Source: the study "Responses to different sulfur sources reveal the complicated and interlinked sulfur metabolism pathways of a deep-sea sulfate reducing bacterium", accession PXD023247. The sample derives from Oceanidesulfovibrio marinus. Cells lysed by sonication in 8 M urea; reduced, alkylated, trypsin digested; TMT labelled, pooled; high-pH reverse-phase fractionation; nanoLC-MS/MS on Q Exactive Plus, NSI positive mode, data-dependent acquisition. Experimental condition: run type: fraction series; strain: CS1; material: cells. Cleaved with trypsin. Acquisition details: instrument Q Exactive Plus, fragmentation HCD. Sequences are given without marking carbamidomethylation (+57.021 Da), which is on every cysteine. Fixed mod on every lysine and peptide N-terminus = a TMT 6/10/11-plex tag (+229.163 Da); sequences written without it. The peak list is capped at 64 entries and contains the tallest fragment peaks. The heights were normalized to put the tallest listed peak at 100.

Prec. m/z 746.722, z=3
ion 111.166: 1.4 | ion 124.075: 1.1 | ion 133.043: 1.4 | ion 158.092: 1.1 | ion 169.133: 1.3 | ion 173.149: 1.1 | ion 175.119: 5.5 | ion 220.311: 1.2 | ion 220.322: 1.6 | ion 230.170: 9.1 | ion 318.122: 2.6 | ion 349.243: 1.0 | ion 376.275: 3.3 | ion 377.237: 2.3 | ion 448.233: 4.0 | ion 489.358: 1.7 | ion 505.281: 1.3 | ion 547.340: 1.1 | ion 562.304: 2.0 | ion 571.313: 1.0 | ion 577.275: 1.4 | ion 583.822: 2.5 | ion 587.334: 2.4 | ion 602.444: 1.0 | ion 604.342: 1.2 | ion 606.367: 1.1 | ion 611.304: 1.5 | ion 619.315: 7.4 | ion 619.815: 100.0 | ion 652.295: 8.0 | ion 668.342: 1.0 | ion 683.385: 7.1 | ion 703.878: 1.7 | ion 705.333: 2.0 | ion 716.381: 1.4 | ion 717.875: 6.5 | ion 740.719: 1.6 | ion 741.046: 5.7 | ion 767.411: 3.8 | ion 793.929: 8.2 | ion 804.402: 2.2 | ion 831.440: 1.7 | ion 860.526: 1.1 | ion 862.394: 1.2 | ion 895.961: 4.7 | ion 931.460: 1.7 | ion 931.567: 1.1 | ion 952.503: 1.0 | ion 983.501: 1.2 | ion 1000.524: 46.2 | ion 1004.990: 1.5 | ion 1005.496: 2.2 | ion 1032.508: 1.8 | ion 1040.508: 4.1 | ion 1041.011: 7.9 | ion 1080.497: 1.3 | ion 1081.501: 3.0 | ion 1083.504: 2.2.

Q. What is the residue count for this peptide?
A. A total of 14 residues.

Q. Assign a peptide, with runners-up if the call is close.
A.
#1 FCDKNDPVVQELCR, high

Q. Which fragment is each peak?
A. 133.043 = imm. C(cam); 158.092 = y1-NH3+; 175.119 = y1+; 230.170 = tag ion; 318.122 = y2-NH3+; 349.243 = a1+; 377.237 = b1+; 448.233 = y3+; 505.281 = b4++; 562.304 = b5++; 577.275 = y4+; 587.334 = int DKN; 611.304 = b6-NH3++; 619.815 = b6++; 652.295 = b3+; 668.342 = b7++; 705.333 = y5+; 717.875 = b8++; 740.719 = precursor-H2O+++; 741.046 = precursor-NH3+++; 767.411 = b9++; 793.929 = y11++; 804.402 = y6+; 831.440 = b10++; 895.961 = b11++; 931.460 = y13++; 952.503 = b12++; 983.501 = y8-NH3+; 1000.524 = y8+; 1032.508 = b13++

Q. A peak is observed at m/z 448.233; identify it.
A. m/z 448.233, ion y3+, the last 3 residues (LCR), charge 1+.

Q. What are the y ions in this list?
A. y1, y3, y4, y5, y6, y8, y11 and y13.